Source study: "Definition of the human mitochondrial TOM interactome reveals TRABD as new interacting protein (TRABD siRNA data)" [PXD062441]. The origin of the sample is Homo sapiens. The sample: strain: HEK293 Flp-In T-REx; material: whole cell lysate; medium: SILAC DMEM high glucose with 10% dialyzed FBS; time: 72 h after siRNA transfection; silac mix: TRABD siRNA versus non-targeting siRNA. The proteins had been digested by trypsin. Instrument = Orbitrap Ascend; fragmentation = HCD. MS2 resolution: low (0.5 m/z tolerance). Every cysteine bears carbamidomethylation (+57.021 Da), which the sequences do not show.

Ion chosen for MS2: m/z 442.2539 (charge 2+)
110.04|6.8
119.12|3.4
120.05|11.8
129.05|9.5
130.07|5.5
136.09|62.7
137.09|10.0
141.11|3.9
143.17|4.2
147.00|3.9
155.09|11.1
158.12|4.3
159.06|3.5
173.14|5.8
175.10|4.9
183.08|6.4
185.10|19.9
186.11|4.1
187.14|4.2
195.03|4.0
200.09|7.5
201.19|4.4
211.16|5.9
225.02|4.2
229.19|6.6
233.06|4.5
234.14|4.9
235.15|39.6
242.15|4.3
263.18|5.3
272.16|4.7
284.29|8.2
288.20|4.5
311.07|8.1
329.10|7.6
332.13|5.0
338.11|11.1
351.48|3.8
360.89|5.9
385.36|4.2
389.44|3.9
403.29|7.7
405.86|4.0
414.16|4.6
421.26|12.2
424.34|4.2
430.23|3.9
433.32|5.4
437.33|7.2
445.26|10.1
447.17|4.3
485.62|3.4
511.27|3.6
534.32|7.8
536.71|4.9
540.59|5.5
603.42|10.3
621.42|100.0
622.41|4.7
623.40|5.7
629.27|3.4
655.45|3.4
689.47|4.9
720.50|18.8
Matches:
1) YVSLHVR[Label:13C(6)15N(4)]: 99%
Molecular formula: C34[13C]6H64N8[15N]4O10
Bond coverage: 6 of 6
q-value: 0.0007
Matched peaks:
110.04|6.8 (imm H)
119.12|3.4 (n/a)
120.05|11.8 (n/a)
129.05|9.5 (n/a)
130.07|5.5 (n/a)
136.09|62.7 (n/a)
137.09|10.0 (n/a)
141.11|3.9 (n/a)
143.17|4.2 (n/a)
147.00|3.9 (n/a)
155.09|11.1 (n/a)
158.12|4.3 (n/a)
159.06|3.5 (n/a)
173.14|5.8 (n/a)
175.10|4.9 (n/a)
183.08|6.4 (n/a)
185.10|19.9 (y1)
186.11|4.1 (n/a)
187.14|4.2 (n/a)
195.03|4.0 (n/a)
200.09|7.5 (n/a)
201.19|4.4 (n/a)
211.16|5.9 (n/a)
225.02|4.2 (n/a)
229.19|6.6 (n/a)
233.06|4.5 (n/a)
234.14|4.9 (n/a)
235.15|39.6 (a2)
242.15|4.3 (n/a)
263.18|5.3 (b2)
272.16|4.7 (n/a)
284.29|8.2 (y2)
288.20|4.5 (n/a)
311.07|8.1 (y5++)
329.10|7.6 (n/a)
332.13|5.0 (b3-H2O)
338.11|11.1 (n/a)
351.48|3.8 (n/a)
360.89|5.9 (n/a)
385.36|4.2 (n/a)
389.44|3.9 (n/a)
403.29|7.7 (y3-H2O)
405.86|4.0 (n/a)
414.16|4.6 (n/a)
421.26|12.2 (y3)
424.34|4.2 (n/a)
430.23|3.9 (n/a)
433.32|5.4 (n/a)
437.33|7.2 (n/a)
445.26|10.1 (b4-H2O)
447.17|4.3 (n/a)
485.62|3.4 (n/a)
511.27|3.6 (n/a)
534.32|7.8 (y4)
536.71|4.9 (n/a)
540.59|5.5 (n/a)
603.42|10.3 (y5-H2O)
621.42|100.0 (y5)
622.41|4.7 (y5 isotope)
623.40|5.7 (n/a)
629.27|3.4 (n/a)
655.45|3.4 (n/a)
689.47|4.9 (n/a)
720.50|18.8 (y6)